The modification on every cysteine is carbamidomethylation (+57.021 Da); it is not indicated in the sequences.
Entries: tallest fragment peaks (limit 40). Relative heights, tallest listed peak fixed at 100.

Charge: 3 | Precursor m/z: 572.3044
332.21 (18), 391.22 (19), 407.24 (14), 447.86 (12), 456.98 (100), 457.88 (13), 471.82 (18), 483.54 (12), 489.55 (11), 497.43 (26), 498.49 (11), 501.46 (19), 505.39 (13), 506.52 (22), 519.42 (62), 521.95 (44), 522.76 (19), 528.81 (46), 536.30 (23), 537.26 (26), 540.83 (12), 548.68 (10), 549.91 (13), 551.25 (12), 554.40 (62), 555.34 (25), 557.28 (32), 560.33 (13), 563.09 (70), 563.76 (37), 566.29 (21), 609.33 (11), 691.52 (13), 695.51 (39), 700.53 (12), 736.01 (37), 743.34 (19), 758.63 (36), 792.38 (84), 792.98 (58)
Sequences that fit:
1) AKERQEAEEAKEALL: very high
Modified residues: none
Precursor mass error: +1.0 ppm
Identified fragments:
332.21 (18) unassigned, 391.22 (19) unassigned, 407.24 (14) b7++, 447.86 (12) unassigned, 456.98 (100) unassigned, 457.88 (13) unassigned, 471.82 (18) b8++, 483.54 (12) unassigned, 489.55 (11) unassigned, 497.43 (26) unassigned, 498.49 (11) unassigned, 501.46 (19) unassigned, 505.39 (13) unassigned, 506.52 (22) unassigned, 519.42 (62) unassigned, 521.95 (44) unassigned, 522.76 (19) unassigned, 528.81 (46) b14+++, 536.30 (23) b9++, 537.26 (26) unassigned, 540.83 (12) unassigned, 548.68 (10) unassigned, 549.91 (13) unassigned, 551.25 (12) unassigned, 554.40 (62) unassigned, 555.34 (25) unassigned, 557.28 (32) unassigned, 560.33 (13) unassigned, 563.09 (70) unassigned, 563.76 (37) unassigned, 566.29 (21) unassigned, 609.33 (11) unassigned, 691.52 (13) b12-H2O++, 695.51 (39) unassigned, 700.53 (12) b12++, 736.01 (37) b13++, 743.34 (19) unassigned, 758.63 (36) y13++, 792.38 (84) b14++, 792.98 (58) unassigned

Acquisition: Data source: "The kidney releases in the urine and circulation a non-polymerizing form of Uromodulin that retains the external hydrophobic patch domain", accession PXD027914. Organism of origin: Homo sapiens. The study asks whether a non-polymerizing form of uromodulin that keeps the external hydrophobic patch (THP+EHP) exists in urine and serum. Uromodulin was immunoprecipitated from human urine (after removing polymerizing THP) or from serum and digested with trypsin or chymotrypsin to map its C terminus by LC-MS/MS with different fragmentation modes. Conditions of this sample: method: Orbitrap Fusion Lumos, chymotrypsin digest, CID. Proteins were cut into peptides with chymotrypsin. The peptide ions were fragmented by CID. MS2 resolution: low (0.5 m/z tolerance).